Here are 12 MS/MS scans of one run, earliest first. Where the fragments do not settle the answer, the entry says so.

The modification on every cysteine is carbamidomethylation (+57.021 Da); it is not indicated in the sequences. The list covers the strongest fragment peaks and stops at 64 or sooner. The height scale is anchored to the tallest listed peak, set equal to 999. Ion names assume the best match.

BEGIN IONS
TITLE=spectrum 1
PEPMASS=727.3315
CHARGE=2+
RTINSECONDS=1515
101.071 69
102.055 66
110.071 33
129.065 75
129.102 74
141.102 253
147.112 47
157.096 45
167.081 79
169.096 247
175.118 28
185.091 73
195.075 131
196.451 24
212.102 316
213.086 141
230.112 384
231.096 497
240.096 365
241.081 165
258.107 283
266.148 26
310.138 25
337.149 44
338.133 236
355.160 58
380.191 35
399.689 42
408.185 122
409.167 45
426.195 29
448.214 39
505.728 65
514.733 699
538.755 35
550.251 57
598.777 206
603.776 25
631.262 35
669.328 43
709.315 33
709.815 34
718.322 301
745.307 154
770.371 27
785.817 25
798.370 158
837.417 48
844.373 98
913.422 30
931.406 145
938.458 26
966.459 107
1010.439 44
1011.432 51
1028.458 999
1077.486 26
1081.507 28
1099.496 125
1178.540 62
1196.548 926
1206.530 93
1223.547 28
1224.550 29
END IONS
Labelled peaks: 147.112 is y1 +K | 1028.458 is y8 | 514.733 is y8++ | 1099.496 is y9 +A | 550.251 is y9++ | 1196.548 is y10 +P | 598.777 is y10++ | 258.107 is b2 +EQ | 355.160 is b3 +P | 426.195 is b4 +A | 129.102 is y1-H2O | 1011.432 is y8-NH3 | 505.728 is y8-H2O++ | 1178.540 is y10-H2O | 240.096 is b2-H2O | 241.081 is b2-NH3 | 337.149 is b3-H2O | 338.133 is b3-NH3 | 408.185 is b4-H2O | 409.167 is b4-NH3 | 102.055 is a1 | 230.112 is a2 | 718.322 is precursor-H2O++ | 141.102 is int(PA-CO) | 169.096 is int(PA) | 101.071 is imm. Q
Leading candidate: EQPAM(ox)CTM(ox)RIGK
Assignment confidence: fairly confident, 90%
Formula: C57H100N18O20S3; Protein match: Vacuolar protein sorting 13 homolog D (VPS13D, A0A671WBX4); Neutral mass: 1452.648 Da

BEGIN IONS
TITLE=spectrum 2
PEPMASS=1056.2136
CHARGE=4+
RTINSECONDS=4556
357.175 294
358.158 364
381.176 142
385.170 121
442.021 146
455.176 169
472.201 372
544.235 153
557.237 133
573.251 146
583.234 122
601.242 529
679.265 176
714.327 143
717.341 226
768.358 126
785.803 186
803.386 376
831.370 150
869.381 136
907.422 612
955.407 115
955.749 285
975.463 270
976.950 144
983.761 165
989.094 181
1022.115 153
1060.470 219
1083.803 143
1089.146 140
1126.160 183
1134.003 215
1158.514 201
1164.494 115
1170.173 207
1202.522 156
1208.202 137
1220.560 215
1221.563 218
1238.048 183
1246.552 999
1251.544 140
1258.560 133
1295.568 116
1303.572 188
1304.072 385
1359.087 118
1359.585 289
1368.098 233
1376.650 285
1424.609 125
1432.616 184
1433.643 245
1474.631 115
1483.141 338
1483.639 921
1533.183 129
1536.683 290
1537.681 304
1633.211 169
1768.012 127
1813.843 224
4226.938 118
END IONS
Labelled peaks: 975.463 is y8 | 717.341 is y12++ | 1813.843 is y16 | 907.422 is y16++ | 1246.552 is y22++ | 831.370 is y22+++ | 1303.572 is y23++ +N | 869.381 is y23+++ | 1368.098 is y24++ +E | 1432.616 is y25++ +E | 955.407 is y25+++ | 1483.141 is y26++ +T | 989.094 is y26+++ | 1022.115 is y27+++ +V | 1633.211 is y29++ +SN | 1089.146 is y29+++ | 1170.173 is y31+++ +DQ | 358.158 is b3 +DEL | 472.201 is b4 +N | 601.242 is b5 +E | 714.327 is b6 +L | 1238.048 is y22-NH3++ | 1359.087 is y24-H2O++ | 1359.585 is y24-NH3++ | 1474.631 is y26-NH3++ | 455.176 is b4-NH3 | 583.234 is b5-H2O | 573.251 is a5 | 357.175 is int(ELN) | 381.176 is int(PPAD) | 679.265 is int(PEGEEH) | 955.749 is y25+++ M+1 | 1304.072 is y23++ M+1 | 1483.639 is y26++ M+1
Leading candidate: DELNELDQSNVTEENPEGEEHPPADSENKENEVEEVK
Assignment confidence: fairly confident, 90%
Formula: C172H265N47O77; Protein match: SERPINE1 mRNA binding protein 1a (SERBP1, A0A671W122); Neutral mass: 4220.825 Da

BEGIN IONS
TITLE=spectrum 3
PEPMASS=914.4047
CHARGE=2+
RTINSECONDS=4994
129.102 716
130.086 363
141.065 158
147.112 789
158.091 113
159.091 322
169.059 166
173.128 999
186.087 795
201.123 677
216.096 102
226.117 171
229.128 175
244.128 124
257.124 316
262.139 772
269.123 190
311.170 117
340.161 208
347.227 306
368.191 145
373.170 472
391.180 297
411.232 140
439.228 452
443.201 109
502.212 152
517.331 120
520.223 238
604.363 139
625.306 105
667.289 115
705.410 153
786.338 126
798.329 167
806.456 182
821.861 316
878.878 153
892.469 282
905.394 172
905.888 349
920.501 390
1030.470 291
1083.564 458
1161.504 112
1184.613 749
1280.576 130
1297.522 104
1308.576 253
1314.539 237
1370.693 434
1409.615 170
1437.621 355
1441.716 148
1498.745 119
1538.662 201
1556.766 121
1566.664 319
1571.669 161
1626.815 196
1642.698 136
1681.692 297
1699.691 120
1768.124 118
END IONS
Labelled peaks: 147.112 is y1 +K | 262.139 is y2 +D | 391.180 is y3 +E | 520.223 is y4 +E | 667.289 is y5 +F | 798.329 is y6 +M | 1314.539 is y10 | 1571.669 is y13 +GSL | 786.338 is y13++ | 1642.698 is y14 +A | 821.861 is y14++ | 878.878 is y15++ +N | 186.087 is b2 +AN | 257.124 is b3 +A | 1030.470 is b10 | 1161.504 is b11 +M | 1308.576 is b12 +F | 1437.621 is b13 +E | 1566.664 is b14 +E | 1681.692 is b15 +D | 129.102 is y1-H2O | 130.086 is y1-NH3 | 244.128 is y2-H2O | 373.170 is y3-H2O | 502.212 is y4-H2O | 1297.522 is y10-NH3 | 1409.615 is y11-H2O | 169.059 is b2-NH3 | 158.091 is a2 | 229.128 is a3 | 1280.576 is a12 | 1538.662 is a14 | 905.394 is precursor-H2O++ | 905.888 is precursor-NH3++ | 216.096 is int(AGS)
Leading candidate: ANAGSLNMRDMFEEDK
Assignment confidence: confident, 99%
Formula: C74H118N22O28S2; Protein match: Glucose-6-phosphate isomerase (GPI, A0A671TJT3); Neutral mass: 1826.795 Da
Likely also present: TVAGGAWTYNTTSAVTVK (2+), giving 201.123 is b2 | 347.227 is y3 | 517.331 is y5 | 604.363 is y6 | 705.410 is y7 | 806.456 is y8 | 920.501 is y9 | 1083.564 is y10 | 1184.613 is y11 | 1370.693 is y12 | 1441.716 is y13 | 1498.745 is y14 | 1626.815 is y16

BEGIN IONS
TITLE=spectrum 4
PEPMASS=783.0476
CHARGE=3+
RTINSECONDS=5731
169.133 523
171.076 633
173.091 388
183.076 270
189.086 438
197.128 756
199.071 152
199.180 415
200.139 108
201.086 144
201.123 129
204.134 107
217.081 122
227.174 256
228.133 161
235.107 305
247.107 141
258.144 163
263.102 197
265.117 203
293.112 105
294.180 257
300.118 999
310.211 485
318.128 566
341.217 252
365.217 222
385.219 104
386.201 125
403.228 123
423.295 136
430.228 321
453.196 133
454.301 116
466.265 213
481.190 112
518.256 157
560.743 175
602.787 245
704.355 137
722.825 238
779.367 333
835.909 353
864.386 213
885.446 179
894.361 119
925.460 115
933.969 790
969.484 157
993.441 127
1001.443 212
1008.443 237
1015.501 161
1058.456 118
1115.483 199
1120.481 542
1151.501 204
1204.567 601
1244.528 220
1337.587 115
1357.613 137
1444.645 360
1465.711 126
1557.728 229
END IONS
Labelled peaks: 403.228 is y3 +QQK | 518.256 is y4 +D | 704.355 is y6 +SV | 864.386 is y7 +C | 1001.443 is y8 +H | 1115.483 is y9 +N | 1244.528 is y10 +E | 1357.613 is y11 +L | 1444.645 is y12 +S | 722.825 is y12++ | 1557.728 is y13 +L | 779.367 is y13++ | 835.909 is y14++ +I | 885.446 is y15++ +V | 933.969 is y16++ +P | 1015.501 is y17++ +Y | 189.086 is b2 +TS | 318.128 is b3 +E | 481.190 is b4 +Y | 258.144 is y2-NH3 | 385.219 is y3-H2O | 386.201 is y3-NH3 | 925.460 is y16-NH3++ | 171.076 is b2-H2O | 300.118 is b3-H2O | 453.196 is a4 | 169.133 is int(PV-CO) | 197.128 is int(PV) | 199.071 is int(SE-H2O) | 199.180 is int(IL-CO) | 201.123 is int(LS) | 217.081 is int(SE) | 227.174 is int(IL) | 265.117 is int(EY-CO) | 293.112 is int(EY) | 310.211 is int(PVI) | 423.295 is int(PVIL)
Leading candidate: TSEYPVILSLENHCSVDQQK
Assignment confidence: confident, 99%
Formula: C100H159N27O36S; Protein match: Phosphoinositide phospholipase C (PLCD1, A0A671XDQ2); Neutral mass: 2346.121 Da

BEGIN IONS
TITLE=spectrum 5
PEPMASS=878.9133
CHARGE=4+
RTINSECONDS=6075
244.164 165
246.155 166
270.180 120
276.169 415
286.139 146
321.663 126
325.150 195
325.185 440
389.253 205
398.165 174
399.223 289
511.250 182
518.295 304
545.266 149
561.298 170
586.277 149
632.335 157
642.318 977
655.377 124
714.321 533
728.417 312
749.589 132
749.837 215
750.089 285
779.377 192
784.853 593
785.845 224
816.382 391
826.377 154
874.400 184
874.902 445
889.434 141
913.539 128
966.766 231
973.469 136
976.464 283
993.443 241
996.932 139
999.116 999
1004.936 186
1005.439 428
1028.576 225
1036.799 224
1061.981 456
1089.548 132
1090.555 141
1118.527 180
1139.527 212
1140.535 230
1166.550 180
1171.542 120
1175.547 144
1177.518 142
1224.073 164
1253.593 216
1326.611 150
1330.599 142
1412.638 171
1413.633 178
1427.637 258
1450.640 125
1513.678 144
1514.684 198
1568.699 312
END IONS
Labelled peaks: 545.266 is y5 | 642.318 is y6 +P | 321.663 is y6++ | 779.377 is y7 +H | 1171.542 is y10 +TYQ | 586.277 is y10++ | 1568.699 is y14 | 784.853 is y14++ | 966.766 is y26+++ | 999.116 is y27+++ +P | 276.169 is b2 +FK | 389.253 is b3 +L | 518.295 is b4 +E | 1427.637 is b25-NH3++ | 874.400 is precursor-H2O++++ | 398.165 is int(DPGQ)
Leading candidate: FKLEPPTGDELPSRDFDPGQDTYQHPPSEGR
Assignment confidence: fairly confident, 90%
Formula: C154H226N42O53; Protein match: Aconitate hydratase, mitochondrial (ACO2, A0A671VX76); Neutral mass: 3511.624 Da

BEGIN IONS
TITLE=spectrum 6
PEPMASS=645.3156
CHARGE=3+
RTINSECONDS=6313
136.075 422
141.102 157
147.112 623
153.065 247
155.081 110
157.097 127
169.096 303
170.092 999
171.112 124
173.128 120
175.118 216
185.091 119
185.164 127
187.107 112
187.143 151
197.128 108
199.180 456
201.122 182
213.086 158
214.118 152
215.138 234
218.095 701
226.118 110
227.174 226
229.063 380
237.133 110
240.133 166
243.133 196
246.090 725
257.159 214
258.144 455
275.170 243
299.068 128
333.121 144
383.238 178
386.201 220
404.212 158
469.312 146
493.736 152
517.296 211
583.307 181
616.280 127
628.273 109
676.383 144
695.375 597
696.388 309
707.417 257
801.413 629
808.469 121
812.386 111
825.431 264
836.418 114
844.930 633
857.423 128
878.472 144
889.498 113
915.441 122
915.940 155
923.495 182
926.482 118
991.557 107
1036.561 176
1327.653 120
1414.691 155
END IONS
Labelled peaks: 147.112 is y1 +K | 275.170 is y2 +Q | 404.212 is y3 +E | 517.296 is y4 +L | 695.375 is y11++ | 801.413 is y13++ +PD | 844.930 is y14++ +S | 246.090 is b2 +NM | 333.121 is b3 +S | 257.159 is y2-H2O | 258.144 is y2-NH3 | 386.201 is y3-H2O | 836.418 is y14-NH3++ | 229.063 is b2-NH3 | 218.095 is a2
Leading candidate: NMSPDLRQDFNVLEQK
Assignment confidence: fairly confident, 90%
Formula: C82H132N24O28S; Protein match: Adducin 3 (gamma) a (ADD3, A0A671W632); Neutral mass: 1932.925 Da

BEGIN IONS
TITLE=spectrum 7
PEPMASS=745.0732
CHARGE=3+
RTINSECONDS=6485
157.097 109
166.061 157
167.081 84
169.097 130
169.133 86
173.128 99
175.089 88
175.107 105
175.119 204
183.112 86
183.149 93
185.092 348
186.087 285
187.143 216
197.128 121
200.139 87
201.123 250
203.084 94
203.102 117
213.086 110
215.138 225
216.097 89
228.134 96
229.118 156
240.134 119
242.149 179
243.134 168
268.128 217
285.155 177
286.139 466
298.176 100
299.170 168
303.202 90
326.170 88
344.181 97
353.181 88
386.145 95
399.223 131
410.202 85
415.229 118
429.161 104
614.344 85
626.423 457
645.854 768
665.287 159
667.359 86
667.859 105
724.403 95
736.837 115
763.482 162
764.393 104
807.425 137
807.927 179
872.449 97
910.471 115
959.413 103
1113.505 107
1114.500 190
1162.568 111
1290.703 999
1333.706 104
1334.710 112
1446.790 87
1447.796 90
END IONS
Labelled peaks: 303.202 is y3 +GVK | 626.423 is y6 +PLL | 763.482 is y7 +H | 1290.703 is y12 | 645.854 is y12++ | 1446.790 is y14 +GV | 203.102 is b2 +TT | 185.092 is b2-H2O | 286.139 is b3-H2O | 399.223 is b4-H2O | 175.107 is a2 | 285.155 is int(QGV) | 299.170 is int(LQG) | 326.170 is int(TIE-H2O) | 344.181 is int(TIE) | 429.161 is int(PSDE) | 665.287 is int(PSDEVH) | 1447.796 is y14 M+1
Leading candidate: TTTIELQGVPSDEVHPLLGVK
Assignment confidence: fairly confident, 90%
Formula: C99H165N25O33; Protein match: Retinoblastoma-binding protein 5 (RBBP5, A0A671XZT9); Neutral mass: 2232.198 Da

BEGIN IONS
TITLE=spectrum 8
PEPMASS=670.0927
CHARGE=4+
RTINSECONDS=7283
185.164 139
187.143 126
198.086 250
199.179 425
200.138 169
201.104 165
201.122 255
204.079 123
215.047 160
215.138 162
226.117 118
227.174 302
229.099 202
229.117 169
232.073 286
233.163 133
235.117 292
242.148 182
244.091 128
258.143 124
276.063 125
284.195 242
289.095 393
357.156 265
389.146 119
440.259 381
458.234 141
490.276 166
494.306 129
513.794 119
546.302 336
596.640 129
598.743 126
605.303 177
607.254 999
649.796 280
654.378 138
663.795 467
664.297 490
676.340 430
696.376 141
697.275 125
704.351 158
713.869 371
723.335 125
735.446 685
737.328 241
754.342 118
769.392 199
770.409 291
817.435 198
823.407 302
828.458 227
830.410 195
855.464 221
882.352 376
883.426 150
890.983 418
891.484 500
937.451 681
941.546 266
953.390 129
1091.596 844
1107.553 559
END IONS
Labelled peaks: 735.446 is y6 | 1091.596 is y9 +PMQ | 546.302 is y9++ | 607.254 is b11++ | 663.795 is b12++ +L | 737.328 is b13++ +F | 258.143 is y2-NH3 | 598.743 is b11-NH3++ | 357.156 is int(PMQ) | 389.146 is int(CDL) | 704.351 is int(PMQPHL) | 664.297 is b12++ M+1
Leading candidate: KVEAAHCAACDLFIPMQPHLIQK
Assignment confidence: tentative, 60%
Neutral mass: 2676.342 Da

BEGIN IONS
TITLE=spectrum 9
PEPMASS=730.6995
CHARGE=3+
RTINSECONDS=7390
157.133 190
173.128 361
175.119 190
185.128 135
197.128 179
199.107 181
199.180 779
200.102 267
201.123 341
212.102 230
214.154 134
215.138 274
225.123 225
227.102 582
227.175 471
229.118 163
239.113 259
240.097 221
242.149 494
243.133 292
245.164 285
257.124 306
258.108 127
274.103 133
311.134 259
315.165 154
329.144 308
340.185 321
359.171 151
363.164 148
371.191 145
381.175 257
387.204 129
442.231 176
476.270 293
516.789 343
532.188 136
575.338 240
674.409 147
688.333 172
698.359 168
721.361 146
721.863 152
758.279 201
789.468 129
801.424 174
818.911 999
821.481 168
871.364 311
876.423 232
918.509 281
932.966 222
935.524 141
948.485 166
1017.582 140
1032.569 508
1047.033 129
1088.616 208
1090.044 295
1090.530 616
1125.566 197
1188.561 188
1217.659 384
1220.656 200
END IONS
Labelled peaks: 476.270 is y4 | 575.338 is y5 +V | 674.409 is y6 +V | 821.481 is y7 +F | 935.524 is y8 +N | 1032.569 is y9 +P | 516.789 is y9++ | 1220.656 is y11 +ST | 274.103 is b3 +SGE | 532.188 is b5 +EE | 758.279 is b7 +PE | 871.364 is b8 +I
Leading candidate: SGEEEPEIVSTPNFVVEVTK
Assignment confidence: confident, 99%
Formula: C96H152N22O36; Protein match: Complement component 1 Q subcomponent-binding protein, mitochondrial (C1QBP, A0A671TRC9); Neutral mass: 2189.077 Da

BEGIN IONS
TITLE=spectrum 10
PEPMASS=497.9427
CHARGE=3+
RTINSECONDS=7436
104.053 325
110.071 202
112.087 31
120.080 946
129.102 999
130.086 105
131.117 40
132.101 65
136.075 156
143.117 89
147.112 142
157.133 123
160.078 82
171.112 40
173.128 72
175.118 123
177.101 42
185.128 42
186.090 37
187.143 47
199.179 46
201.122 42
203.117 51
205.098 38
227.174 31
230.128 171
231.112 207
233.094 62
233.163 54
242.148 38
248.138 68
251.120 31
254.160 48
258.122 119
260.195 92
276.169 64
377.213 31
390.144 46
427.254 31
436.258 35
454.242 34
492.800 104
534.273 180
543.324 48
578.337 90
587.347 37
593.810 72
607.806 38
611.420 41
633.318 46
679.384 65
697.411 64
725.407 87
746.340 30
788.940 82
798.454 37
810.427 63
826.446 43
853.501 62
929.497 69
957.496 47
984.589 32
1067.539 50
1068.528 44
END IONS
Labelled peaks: 132.101 is y1 +L | 260.195 is y2 +K | 984.589 is y8 | 492.800 is y8++ | 543.324 is y9++ +T | 258.122 is b2-H2O | 390.144 is b3-NH3 | 1067.539 is b9-H2O | 1068.528 is b9-NH3 | 534.273 is b9-H2O++ | 607.806 is b10-H2O++ | 248.138 is a2 | 578.337 is int(PRPLN) | 725.407 is int(PRPLNF) | 104.053 is imm. M | 112.087 is imm. R-NH3 | 120.080 is imm. F
Leading candidate: QFMTPRPLNFKL
Assignment confidence: fairly confident, 90%
Formula: C70H110N18O16S; Protein match: Tryptophan--tRNA ligase, cytoplasmic (WARS1, A0A671TUY3); Neutral mass: 1490.806 Da

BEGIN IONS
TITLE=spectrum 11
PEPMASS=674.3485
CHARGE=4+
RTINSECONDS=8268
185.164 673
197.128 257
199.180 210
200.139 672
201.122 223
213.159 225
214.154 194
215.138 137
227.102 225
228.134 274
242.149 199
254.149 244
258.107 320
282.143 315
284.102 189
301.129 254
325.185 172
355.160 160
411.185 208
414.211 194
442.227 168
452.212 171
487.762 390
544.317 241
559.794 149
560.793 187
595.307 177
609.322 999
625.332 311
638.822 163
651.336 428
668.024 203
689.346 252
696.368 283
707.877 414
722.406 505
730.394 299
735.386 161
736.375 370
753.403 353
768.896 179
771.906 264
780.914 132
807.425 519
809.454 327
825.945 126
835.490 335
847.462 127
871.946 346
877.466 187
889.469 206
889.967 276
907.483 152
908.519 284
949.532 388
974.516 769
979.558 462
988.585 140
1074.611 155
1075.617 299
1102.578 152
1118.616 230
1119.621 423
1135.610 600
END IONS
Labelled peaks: 544.317 is y5 | 730.394 is y6 +W | 877.466 is y7 +F | 974.516 is y8 +P | 487.762 is y8++ | 1102.578 is y10 +GA | 595.307 is y11++ +S | 638.822 is y12++ +S | 689.346 is y13++ +T | 242.149 is b2 +QL | 753.403 is b6 | 735.386 is b6-H2O | 736.375 is b6-NH3 | 214.154 is a2 | 355.160 is int(PEQ) | 452.212 is int(PPEQ)
Leading candidate: QLLHNFPPEQLTSSGAPFWSGPKR
Assignment confidence: fairly confident, 90%
Formula: C124H184N34O34; Protein match: E1 ubiquitin-activating enzyme (uba1, A0A671UQN0); Neutral mass: 2693.365 Da

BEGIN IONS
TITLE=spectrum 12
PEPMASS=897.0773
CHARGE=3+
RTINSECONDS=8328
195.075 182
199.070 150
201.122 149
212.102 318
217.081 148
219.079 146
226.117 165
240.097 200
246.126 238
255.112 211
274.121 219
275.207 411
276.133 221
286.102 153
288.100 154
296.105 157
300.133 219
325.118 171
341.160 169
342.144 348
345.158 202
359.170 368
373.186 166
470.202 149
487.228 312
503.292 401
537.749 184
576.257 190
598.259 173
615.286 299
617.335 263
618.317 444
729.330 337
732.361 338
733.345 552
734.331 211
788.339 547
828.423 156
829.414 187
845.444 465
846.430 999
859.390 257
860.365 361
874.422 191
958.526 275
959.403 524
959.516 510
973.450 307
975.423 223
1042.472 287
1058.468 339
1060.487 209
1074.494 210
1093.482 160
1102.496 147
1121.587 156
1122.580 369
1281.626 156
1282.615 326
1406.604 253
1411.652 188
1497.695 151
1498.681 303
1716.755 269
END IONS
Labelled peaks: 275.207 is y2 +KK | 503.292 is y5 +GGN | 617.335 is y6 +N | 732.361 is y7 +D | 845.444 is y8 +L | 958.526 is y9 +I | 1121.587 is y10 +Y | 1281.626 is y11 +C | 1497.695 is y13 +SE | 212.102 is b2 +NP | 359.170 is b3 +F | 487.228 is b4 +Q | 615.286 is b5 +Q | 729.330 is b6 +N | 860.365 is b7 +M | 973.450 is b8 +L | 1060.487 is b9 +S | 828.423 is y8-NH3 | 195.075 is b2-NH3 | 341.160 is b3-H2O | 342.144 is b3-NH3 | 470.202 is b4-NH3 | 598.259 is b5-NH3 | 1042.472 is b9-H2O | 373.186 is int(PFQ) | 1122.580 is y10 M+1
Leading candidate: NPFQQNMLSMSECYILDNGGNKK with an M+1 precursor
Assignment confidence: fairly confident, 90%
Formula: C113H178N32O38S3; Neutral mass: 2688.210 Da (M+1 peak)

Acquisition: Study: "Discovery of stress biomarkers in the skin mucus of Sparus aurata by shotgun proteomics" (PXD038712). Sample source (organism): Sparus aurata. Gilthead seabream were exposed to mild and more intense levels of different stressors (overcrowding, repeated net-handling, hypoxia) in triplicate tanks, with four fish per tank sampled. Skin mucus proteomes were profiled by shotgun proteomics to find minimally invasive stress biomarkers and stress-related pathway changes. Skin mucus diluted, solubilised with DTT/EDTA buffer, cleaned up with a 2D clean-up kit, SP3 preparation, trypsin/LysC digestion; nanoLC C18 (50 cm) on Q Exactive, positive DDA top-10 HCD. Sample details: material: skin mucus; treatment: hypoxia. Digest: trypsin. Instrument used: Q Exactive.